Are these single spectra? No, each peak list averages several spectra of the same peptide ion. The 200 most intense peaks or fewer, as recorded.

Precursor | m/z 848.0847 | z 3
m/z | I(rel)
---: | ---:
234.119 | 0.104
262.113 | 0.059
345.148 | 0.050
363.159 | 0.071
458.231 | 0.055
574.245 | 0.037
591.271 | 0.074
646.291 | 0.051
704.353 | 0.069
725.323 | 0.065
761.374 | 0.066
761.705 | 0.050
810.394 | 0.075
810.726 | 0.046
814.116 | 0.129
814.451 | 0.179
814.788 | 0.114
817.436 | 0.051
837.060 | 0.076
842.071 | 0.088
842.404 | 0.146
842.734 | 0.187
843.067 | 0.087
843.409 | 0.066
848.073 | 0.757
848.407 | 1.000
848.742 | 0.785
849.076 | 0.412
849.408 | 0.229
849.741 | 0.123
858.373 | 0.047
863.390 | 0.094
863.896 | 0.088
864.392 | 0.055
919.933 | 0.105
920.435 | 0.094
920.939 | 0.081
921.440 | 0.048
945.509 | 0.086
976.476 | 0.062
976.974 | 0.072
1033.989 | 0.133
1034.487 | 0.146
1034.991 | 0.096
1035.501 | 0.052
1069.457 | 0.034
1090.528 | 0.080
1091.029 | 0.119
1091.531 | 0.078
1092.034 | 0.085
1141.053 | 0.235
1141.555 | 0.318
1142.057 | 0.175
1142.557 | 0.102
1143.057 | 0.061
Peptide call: NFTLDIIYLHDKPNPDNC(+57.02)PQK
How sure: 0.99
Formula: C113H172N30O35S | Explained intensity: 83% | Bonds covered: 10 of 20 | Stretches of unproven order: N1-F2, Y8-L9, H10-K12, P13-N14, P15-D16, N17-K21
Explained peaks:
646.291: y(5)
858.373: y(7)
1069.457: y(9)
725.323: y(12)^2
863.390: y(14)^2
919.933: y(15)^2
976.476: y(16)^2
1033.989: y(17)^2
1090.528: y(18)^2
1141.053: y(19)^2
262.113: b(2)
363.159: b(3)
591.271: b(5)
704.353: b(6)
817.436: b(7)
345.148: b(3)-18
458.231: b(4)-18
574.245: b(5)-17
234.119: a(2)
842.071: prec-18^3
848.073: prec^3
842.404: prec-18^3 M+1
842.734: prec-18^3 M+2
843.067: prec-18^3 M+3
848.407: prec^3 M+1
848.742: prec^3 M+2
849.076: prec^3 M+3
863.896: y(14)^2 M+1
864.392: y(14)^2 M+2
920.435: y(15)^2 M+1
920.939: y(15)^2 M+2
921.440: y(15)^2 M+3
976.974: y(16)^2 M+1
1034.487: y(17)^2 M+1
1034.991: y(17)^2 M+2
1035.501: y(17)^2 M+3
1091.029: y(18)^2 M+1
1091.531: y(18)^2 M+2
1092.034: y(18)^2 M+3
1141.555: y(19)^2 M+1
1142.057: y(19)^2 M+2
1142.557: y(19)^2 M+3

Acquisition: This sample is of Zea mays origin. Fragmentation used: CID.